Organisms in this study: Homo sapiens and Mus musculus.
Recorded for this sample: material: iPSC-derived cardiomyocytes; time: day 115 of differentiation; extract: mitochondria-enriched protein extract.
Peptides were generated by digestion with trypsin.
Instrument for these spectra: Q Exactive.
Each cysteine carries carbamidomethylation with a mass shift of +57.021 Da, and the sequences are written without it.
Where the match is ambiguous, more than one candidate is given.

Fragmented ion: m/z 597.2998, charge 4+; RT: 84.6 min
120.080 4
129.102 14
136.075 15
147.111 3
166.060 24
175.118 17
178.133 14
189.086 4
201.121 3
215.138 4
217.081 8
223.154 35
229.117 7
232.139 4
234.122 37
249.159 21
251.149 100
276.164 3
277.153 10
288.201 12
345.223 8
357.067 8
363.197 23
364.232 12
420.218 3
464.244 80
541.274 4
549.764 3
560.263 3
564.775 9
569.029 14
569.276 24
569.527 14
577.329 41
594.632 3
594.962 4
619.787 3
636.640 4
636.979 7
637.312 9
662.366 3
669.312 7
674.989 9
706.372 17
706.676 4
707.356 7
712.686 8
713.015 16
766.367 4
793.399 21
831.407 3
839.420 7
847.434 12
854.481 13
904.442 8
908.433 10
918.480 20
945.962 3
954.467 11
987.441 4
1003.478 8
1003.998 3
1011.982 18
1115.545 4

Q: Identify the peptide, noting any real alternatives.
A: LHIDTENLREEKDSEITSTR
Confidence: 99%

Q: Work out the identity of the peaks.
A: 175.118 [y1], 189.086 [internal-TS], 201.121 [internal-ID-CO], 215.138 [internal-IT], 217.081 [internal-DT], 223.154 [a2], 229.117 [internal-ID], 251.149 [b2], 276.164 [y2], 363.197 [y3], 364.232 [b3], 464.244 [y4], 569.029 [y19++++], 569.276 [y19++++ iso1], 569.527 [y19++++ iso2], 577.329 [y5], 636.640 [y16+++], 636.979 [y16+++ iso1], 637.312 [y16+++ iso2], 674.989 [y17+++], 706.372 [y6], 712.686 [y18+++], 713.015 [y18+++ iso1], 793.399 [y7], 839.420 [y14++], 908.433 [y8], 945.962 [y16-NH3++], 954.467 [y16++], 1003.478 [b17-H2O++], 1003.998 [b17-NH3++], 1011.982 [y17++]